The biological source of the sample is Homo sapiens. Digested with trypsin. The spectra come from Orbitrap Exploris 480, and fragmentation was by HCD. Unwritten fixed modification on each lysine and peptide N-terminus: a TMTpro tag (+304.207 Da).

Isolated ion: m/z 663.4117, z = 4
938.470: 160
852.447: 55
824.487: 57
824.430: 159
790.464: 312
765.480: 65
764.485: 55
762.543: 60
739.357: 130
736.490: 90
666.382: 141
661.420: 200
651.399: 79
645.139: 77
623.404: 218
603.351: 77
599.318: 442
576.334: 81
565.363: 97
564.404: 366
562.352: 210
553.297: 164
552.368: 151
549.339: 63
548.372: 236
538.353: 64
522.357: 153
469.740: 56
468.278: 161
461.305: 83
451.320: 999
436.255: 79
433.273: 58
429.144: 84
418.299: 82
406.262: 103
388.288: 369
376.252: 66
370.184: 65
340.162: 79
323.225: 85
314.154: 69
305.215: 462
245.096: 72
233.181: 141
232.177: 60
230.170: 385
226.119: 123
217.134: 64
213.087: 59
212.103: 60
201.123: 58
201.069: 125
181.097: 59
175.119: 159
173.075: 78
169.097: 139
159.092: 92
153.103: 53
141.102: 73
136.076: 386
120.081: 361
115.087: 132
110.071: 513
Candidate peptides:
* TVGVEPAADGKGVVVVIK (confidence 90%)
Molecular formula: C102[13C]21H211N23[15N]6O33
Theoretical neutral mass: 2649.6251 Da
Precursor mass error: -2.8 ppm
Cleavages seen: 7 of 17
Organism: Homo sapiens
Neutral mass: 2649.618 Da
Interpreted peaks:
451.320 y1 +K
564.404 y2 +I
762.543 y4 +VV
406.262 b1 +T
562.352 b3 +VG
661.420 b4 +V
790.464 b5 +E
305.215 tag ion